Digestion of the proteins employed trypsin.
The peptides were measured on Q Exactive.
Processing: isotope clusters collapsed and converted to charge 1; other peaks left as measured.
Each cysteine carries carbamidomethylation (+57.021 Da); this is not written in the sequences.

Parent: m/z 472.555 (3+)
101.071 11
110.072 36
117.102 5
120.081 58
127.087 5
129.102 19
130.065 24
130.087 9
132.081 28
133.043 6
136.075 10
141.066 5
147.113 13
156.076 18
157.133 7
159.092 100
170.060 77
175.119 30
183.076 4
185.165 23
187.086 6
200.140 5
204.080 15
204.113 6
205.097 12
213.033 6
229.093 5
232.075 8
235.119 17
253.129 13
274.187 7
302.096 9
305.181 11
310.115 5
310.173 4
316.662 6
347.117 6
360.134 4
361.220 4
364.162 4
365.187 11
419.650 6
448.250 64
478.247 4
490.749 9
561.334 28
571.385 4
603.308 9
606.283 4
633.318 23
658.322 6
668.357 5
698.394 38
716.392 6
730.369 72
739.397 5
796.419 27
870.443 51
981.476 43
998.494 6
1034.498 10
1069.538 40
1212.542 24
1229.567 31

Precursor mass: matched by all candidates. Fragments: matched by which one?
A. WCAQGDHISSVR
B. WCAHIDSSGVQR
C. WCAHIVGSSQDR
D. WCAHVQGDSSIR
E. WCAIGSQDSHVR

A, namely WCAQGDHISSVR.

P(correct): 99%
Explained peaks:
  159.092 W immonium
  448.250 y4+
  870.443 y8+
  981.476 y9-NH3+
  1069.538 y10+
  698.394 y6+
  110.072 H immonium
  1229.567 y11+
  175.119 y1+
  561.334 y5+
  1212.542 y11-NH3+
  204.080 internal-CA-CO
  101.071 Q immonium
  490.749 y9-H2O++
  232.075 internal-CA
  274.187 y2+
  998.494 y9+
  419.650 b7-NH3++
  347.117 b2+
  133.043 C(cam) immonium
  310.115 internal-GDH
  360.134 internal-CAQ
  361.220 y3+
  606.283 y11-H2O++